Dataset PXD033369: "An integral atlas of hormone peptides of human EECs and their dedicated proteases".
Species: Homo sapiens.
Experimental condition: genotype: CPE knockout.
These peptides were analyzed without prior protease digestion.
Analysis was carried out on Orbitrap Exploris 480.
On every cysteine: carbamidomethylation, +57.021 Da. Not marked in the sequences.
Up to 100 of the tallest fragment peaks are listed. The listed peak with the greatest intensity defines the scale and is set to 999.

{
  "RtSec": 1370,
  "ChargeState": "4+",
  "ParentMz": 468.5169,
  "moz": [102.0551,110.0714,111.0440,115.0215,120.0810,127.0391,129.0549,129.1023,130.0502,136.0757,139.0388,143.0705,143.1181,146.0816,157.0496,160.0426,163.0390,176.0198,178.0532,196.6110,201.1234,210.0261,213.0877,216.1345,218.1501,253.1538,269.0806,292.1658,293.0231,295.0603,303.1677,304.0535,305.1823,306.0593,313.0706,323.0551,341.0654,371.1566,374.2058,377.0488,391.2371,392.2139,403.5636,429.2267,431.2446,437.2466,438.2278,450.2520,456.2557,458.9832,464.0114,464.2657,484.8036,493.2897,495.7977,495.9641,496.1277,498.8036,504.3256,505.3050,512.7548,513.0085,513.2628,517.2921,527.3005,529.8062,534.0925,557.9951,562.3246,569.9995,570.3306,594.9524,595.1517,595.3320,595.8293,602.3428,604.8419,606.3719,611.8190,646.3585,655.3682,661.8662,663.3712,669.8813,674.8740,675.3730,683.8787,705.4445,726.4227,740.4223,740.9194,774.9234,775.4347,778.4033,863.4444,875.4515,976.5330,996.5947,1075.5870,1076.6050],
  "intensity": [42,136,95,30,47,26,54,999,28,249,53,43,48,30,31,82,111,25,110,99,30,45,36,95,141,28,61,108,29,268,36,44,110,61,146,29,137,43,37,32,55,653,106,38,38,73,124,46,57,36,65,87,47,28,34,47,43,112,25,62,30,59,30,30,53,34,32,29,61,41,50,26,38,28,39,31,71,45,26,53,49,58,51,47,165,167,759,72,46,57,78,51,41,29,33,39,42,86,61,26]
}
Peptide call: YKVLKQVHPDTGISSKA (99%)
Monoisotopic mass: 1870.0312 Da; Backbone bonds with an ion: 12 of 16; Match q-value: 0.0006
Labelled peaks: imm(H) at 110.0714; imm(Y) at 136.0757; y4(2+) at 196.6110; y2-NH3 at 201.1234; int(PD) at 213.0877; int(SK) at 216.1345; y2 at 218.1501; y5(2+) at 253.1538; b2 at 292.1658; int(SSK) at 303.1677; y3 at 305.1823; int(PDTG) at 371.1566; b3-NH3 at 374.2058; b3 at 391.2371; y4 at 392.2139; b10(3+) at 403.5636; y9-H2O(2+) at 429.2267; b11(3+) at 437.2466; y9(2+) at 438.2278; b12(3+) at 456.2557; p-H2O(4+) at 464.0114; p-NH3(4+) at 464.2657; int(KQVH) at 493.2897; b8(2+) at 498.8036; b4 at 504.3256; y5 at 505.3050; y15(3+) at 527.3005; y6 at 562.3246; y16(3+) at 569.9995; y16(3+) M+1 at 570.3306; b10(2+) at 604.8419; b11-H2O(2+) at 646.3585; b11(2+) at 655.3682; y7 at 663.3712; b12-H2O(2+) at 674.8740; b12-NH3(2+) at 675.3730; b12(2+) at 683.8787; b13(2+) at 740.4223; y14(2+) at 740.9194; b14-H2O(2+) at 774.9234; b14-NH3(2+) at 775.4347; y8 at 778.4033; y9 at 875.4515; b8 at 996.5947